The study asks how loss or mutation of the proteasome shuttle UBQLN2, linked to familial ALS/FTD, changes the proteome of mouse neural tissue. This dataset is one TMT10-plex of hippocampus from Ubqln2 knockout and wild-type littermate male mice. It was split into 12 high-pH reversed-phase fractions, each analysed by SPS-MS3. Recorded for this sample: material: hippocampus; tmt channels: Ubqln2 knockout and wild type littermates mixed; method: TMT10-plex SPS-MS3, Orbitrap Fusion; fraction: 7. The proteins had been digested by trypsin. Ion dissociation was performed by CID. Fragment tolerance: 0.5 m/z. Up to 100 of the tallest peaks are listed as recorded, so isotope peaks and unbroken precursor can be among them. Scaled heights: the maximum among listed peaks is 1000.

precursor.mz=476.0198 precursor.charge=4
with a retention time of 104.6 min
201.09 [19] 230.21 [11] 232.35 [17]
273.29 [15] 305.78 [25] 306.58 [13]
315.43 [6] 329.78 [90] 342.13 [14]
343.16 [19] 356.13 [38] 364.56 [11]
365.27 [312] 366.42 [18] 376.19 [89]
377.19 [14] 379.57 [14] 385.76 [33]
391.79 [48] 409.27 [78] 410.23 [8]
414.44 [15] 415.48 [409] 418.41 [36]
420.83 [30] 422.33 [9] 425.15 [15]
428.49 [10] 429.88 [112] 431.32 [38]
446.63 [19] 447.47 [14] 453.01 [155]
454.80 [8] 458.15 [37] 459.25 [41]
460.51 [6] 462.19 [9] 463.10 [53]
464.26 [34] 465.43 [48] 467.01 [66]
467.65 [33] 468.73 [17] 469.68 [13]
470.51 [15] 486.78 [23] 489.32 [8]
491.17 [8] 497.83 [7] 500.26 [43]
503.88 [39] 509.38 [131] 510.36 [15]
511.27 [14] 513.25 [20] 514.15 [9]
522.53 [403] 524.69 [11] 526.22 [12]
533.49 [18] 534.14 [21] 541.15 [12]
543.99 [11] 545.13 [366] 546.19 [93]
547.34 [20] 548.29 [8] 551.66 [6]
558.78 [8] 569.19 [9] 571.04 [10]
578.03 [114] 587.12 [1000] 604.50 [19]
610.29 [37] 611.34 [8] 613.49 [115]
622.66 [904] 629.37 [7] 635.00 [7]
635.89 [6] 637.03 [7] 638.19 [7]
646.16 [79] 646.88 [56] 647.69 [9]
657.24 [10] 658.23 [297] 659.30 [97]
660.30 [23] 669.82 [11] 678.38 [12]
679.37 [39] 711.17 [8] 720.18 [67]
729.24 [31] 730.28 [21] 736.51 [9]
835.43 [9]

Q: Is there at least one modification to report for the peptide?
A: Yes, list a TMT 6/10/11-plex tag on the N-terminus and a TMT 6/10/11-plex tag on K13.

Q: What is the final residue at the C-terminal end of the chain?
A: Lysine, symbol K.

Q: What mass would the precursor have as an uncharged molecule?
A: It is 1900.050 Da, since (m/z − 1.00728) × 4 gives that value.

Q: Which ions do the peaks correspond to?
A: 376.19: y1, 463.10: y2, 610.29: y3, 486.78: y6^2, 522.53: y7^2, 587.12: y8^2, 622.66: y9^2, 415.48: y9^3, 453.01: y10^3, 545.13: b3, 658.23: b4, 329.78: b4^2, 729.24: b5, 365.27: b5^2, 429.88: b6^2, 646.16: b10^2, 578.03: y8-18^2 or y8-17^2, 613.49: y9-18^2 or y9-17^2, 377.19: y1 iso1, 546.19: b3 iso1, 611.34: y3 iso1, 659.30: b4 iso1

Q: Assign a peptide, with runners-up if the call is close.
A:
1) (tmt)-SLDIAEAHPQFSK(tmt), 0.99

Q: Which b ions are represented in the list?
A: b3, b4, b5, b6 and b10.

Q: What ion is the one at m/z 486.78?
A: At m/z 486.78: y6^2, corresponding to the last 6 residues (HPQFSK), charge 2+.